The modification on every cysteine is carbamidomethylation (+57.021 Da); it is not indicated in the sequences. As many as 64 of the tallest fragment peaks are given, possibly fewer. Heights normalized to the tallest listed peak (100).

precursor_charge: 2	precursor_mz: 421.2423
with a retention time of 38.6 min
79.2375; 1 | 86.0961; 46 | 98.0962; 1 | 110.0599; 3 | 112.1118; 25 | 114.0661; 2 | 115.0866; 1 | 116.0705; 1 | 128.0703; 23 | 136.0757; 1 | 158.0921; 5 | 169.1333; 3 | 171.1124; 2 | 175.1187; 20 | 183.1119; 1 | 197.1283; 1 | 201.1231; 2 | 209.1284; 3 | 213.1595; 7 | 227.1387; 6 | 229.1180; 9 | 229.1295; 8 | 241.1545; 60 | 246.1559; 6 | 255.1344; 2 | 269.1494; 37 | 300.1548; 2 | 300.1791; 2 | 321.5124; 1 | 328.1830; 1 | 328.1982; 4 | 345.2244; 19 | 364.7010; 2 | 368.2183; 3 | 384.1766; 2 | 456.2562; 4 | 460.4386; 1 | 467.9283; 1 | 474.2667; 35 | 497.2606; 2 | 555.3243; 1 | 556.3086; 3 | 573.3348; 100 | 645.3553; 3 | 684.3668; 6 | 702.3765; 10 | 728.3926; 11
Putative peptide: [Delta:H(2)C(2)]-IEVEVAR
Probability: 0.85
Mods: an acetaldehyde adduct on the N-terminus
Monoisotopic mass: 840.4705 Da
Mass error: -0.6 ppm
Matched intensity: 83%
Cleavages seen: 6 of 6
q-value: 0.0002
Observed mass: 840.470 Da
Fragment ions:
y1	175.1187
y2	246.1559
y3	345.2244
y4	474.2667
y5	573.3348
y6	702.3765
b2	269.1494
b3	368.2183
b4	497.2606
y1-NH3	158.0921
y2-NH3	229.1295
y3-NH3	328.1982
y4-H2O	456.2562
y5-H2O	555.3243
y5-NH3	556.3086
y6-H2O	684.3668
a1	112.1118
a2	241.1545
internal VA	171.1124
internal EV-CO	201.1231
internal EV	229.1180
internal EVA	300.1548
immonium L/I	86.0961

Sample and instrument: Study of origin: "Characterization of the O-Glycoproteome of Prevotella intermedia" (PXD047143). Sample organism: Prevotella intermedia ATCC 25611 = DSM 20706. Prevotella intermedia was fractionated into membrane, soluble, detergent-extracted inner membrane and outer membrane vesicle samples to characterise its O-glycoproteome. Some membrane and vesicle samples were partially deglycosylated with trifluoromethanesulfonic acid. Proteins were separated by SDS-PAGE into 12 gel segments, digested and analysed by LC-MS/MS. The sample: strain: ATCC 25611. Digestion of the proteins employed trypsin. Data acquired on Orbitrap Fusion Lumos.